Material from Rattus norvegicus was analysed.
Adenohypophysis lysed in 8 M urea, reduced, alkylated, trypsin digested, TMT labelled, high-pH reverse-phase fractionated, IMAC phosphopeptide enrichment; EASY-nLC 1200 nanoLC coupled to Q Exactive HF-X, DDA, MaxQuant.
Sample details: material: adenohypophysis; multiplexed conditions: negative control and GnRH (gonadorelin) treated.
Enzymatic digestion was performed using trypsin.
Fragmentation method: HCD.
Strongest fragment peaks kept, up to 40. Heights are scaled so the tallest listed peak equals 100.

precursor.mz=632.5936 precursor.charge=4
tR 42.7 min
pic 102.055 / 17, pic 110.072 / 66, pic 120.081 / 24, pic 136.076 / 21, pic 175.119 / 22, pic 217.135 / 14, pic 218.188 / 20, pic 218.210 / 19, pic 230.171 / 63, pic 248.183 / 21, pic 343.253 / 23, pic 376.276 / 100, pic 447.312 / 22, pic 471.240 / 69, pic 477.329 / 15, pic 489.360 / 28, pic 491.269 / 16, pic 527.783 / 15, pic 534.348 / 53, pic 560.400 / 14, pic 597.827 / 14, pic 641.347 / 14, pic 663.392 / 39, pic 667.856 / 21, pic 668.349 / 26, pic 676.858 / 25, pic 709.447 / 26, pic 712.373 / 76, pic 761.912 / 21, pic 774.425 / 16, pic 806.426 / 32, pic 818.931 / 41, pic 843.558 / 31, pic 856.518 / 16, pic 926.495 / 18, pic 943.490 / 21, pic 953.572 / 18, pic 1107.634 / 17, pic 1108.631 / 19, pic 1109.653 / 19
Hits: {"[+229.1629]-IDSIADHVNSAAVNVEEGTK[+229.1629]": "99%"}
Modified residues: a TMT 6/10/11-plex tag on the N-terminus and a TMT 6/10/11-plex tag on K20 | Calculated mass: 2526.3331 Da | Share of listed intensity explained: 57% | Backbone bonds with an ion: 12 of 19 | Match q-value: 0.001 | Protein match: Syntaxin-17 (Stx17, Q9Z158) | Organism: Rattus norvegicus
Fragment ions: 102.055 -> E immonium, 110.072 -> H immonium, 230.171 -> cleaved tag, 343.253 -> b1, 376.276 -> y1, 477.329 -> y2, 491.269 -> b7^2+, 534.348 -> y3, 597.827 -> b9^2+, 641.347 -> b10^2+, 663.392 -> y4, 667.856 -> b11-H2O^2+, 668.349 -> b11-NH3^2+, 676.858 -> b11^2+, 712.373 -> b12^2+, 761.912 -> b13^2+, 774.425 -> y5-H2O, 818.931 -> b14^2+, 926.495 -> y16-H2O^2+